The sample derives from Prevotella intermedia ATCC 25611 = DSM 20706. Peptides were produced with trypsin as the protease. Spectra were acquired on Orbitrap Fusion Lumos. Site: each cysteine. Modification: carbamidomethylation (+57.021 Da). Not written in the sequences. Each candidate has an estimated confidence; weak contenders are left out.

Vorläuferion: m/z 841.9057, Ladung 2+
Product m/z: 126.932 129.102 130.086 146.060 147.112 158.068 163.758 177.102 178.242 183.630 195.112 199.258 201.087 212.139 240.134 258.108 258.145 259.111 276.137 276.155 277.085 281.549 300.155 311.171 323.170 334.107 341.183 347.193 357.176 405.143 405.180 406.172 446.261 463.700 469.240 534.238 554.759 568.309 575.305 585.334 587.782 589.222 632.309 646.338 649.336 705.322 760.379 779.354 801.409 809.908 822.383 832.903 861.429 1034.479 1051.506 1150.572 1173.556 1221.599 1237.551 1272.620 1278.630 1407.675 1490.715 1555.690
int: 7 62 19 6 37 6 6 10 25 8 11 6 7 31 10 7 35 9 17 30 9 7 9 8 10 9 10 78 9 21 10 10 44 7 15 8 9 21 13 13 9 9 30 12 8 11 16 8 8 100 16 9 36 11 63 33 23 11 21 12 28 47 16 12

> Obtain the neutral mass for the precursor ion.
1681.797 Da; that is (m/z − 1.00728) times 2.

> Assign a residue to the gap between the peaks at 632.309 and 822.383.
The gap amounts to 190.074; the matching residue is tryptophan (W) with oxidation to kynurenine at residue mass 190.074.

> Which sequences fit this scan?
KM(+15.99)EGAVW(+3.99)TNAEVAEK
Assignment confidence: good

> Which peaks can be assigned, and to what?
809.908  parent-CH4SO 2+
347.193  y3
1051.506  y9
129.102  y1-H2O
446.261  y4
147.112  y1
861.429  y8
258.145  y2-H2O
1150.572  y10
212.139  b2-CH4SO
632.309  b6
276.155  y2
1278.630  y12
1173.556  b11-CH4SO
1237.551  b11
405.143  int M(+15.99)EGA
568.309  b6-CH4SO
130.086  y1-NH3
276.137  b2
822.383  b7
1490.715  y14-CH4SO
760.379  y7
469.240  b5-CH4SO
575.305  y5
646.338  y6
1272.620  b12-CH4SO
1221.599  y11
1034.479  y9-NH3
405.180  b3
341.183  b3-CH4SO
406.172  int W(+3.99)TN
259.111  b2-NH3
277.085  int M(+15.99)E
357.176  int EGAV
832.903  parent-H2O 2+
334.107  int M(+15.99)EG
554.759  b10 2+
300.155  int AEV
201.087  int AE
258.108  int EGA

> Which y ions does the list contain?
y1, y2, y3, y4, y5, y6, y7, y8, y9, y10, y11 and y12.

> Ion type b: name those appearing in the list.
b2, b3, b6, b7, b10 and b11.

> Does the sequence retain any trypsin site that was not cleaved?
1; cleavage was missed after K1.